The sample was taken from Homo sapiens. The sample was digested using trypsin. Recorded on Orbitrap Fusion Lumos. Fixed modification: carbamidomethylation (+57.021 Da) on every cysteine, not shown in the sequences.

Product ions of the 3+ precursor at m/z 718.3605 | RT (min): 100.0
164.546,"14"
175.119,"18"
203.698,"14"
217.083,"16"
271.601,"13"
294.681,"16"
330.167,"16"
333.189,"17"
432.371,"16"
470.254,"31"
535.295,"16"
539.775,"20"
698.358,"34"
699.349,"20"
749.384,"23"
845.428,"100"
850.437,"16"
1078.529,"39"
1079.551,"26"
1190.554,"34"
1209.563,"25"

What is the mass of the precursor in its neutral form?
Taking the proton mass 1.00728 off the m/z and then multiplying by 3 gives 2152.060 Da.

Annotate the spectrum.
333.189 y2 +WK
470.254 y3 +H
698.358 y5 +LD
845.428 y6 +F
1190.554 y9 +DMV
535.295 b4
749.384 b6 +VD
850.437 b7 +T
1078.529 b9 +LD
539.775 b9²⁺
1209.563 b10 +M
217.083 internal-DT
330.167 internal-DTL

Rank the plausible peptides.
KKYDVDTLDMVFLDHWK 99%